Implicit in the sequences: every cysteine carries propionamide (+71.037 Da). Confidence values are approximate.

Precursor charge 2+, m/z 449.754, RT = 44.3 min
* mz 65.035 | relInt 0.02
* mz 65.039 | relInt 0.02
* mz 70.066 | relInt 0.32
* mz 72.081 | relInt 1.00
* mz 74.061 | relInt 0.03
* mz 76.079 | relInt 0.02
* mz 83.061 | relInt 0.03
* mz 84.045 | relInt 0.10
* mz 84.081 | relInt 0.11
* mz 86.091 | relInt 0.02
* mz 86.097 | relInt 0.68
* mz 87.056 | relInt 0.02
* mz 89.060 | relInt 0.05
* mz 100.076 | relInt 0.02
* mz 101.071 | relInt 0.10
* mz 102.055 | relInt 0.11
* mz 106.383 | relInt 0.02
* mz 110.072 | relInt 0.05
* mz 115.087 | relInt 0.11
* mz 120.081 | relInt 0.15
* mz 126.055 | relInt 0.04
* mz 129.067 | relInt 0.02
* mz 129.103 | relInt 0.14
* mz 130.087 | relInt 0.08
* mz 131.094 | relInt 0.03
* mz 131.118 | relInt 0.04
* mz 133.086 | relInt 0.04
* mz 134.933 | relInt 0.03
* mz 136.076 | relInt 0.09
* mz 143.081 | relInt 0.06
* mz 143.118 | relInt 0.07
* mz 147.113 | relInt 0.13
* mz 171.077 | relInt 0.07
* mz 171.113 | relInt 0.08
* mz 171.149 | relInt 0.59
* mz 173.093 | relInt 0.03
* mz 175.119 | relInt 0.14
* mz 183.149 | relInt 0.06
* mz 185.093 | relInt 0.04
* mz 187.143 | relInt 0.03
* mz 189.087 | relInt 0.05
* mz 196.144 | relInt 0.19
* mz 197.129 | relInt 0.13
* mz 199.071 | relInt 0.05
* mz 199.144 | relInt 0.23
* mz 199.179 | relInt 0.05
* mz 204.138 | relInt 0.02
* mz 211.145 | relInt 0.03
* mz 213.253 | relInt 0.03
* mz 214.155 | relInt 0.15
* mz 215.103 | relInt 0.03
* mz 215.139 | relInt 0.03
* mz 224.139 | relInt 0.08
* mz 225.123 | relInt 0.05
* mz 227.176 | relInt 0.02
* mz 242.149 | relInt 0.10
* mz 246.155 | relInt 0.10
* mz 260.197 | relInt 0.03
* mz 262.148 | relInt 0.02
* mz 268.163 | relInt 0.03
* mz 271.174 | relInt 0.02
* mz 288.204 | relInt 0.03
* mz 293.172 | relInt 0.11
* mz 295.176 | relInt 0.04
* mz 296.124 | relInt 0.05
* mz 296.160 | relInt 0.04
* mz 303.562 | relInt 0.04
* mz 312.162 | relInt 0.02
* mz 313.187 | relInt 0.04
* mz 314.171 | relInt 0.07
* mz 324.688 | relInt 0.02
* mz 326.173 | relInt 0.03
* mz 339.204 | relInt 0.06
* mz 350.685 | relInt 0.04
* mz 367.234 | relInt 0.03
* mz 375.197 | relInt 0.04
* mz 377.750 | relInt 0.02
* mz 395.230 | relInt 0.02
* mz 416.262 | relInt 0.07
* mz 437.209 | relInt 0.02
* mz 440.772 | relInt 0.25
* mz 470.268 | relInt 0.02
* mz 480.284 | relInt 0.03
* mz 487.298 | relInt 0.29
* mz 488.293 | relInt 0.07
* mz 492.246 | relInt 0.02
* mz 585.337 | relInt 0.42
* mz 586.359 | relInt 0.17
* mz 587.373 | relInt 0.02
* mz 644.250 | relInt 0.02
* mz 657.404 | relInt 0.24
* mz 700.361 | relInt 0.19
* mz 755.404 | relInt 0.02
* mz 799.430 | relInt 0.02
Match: VVDPLEAR
Est. probability: 0.99
PTMs: none; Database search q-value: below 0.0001; Taxon: Bos taurus; Neutral mass: 897.493 Da; Stretches of unproven order: P4-L5
Annotation:
  70.066 immonium P
  72.081 immonium V
  84.045 immonium E-H2O
  86.097 immonium L/I
  102.055 immonium E
  171.149 a2
  175.119 y1
  183.149 int PL-CO
  199.144 b2
  211.145 int PL
  215.103 int VD
  246.155 y2
  293.172 y5 2+
  296.160 b3-H2O
  314.171 b3
  326.173 int DPL
  350.685 y6 2+
  375.197 y3
  470.268 y4-H2O
  585.337 y5
  700.361 y6
  799.430 y7
Probably mixed in: QLAVAQLR, 2+, precursor 449.78. Ions: b2 242.149, y2 288.204, b3 313.187, y3 416.262, y4 487.298, y6 657.404

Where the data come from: Taxonomy: Bos taurus. Sample conditions: strain: German Holstein; material: kidney cortex and medulla; medium: total mixed ration, 15% crude protein. The digesting enzyme was trypsin. Instrument: Q Exactive HF.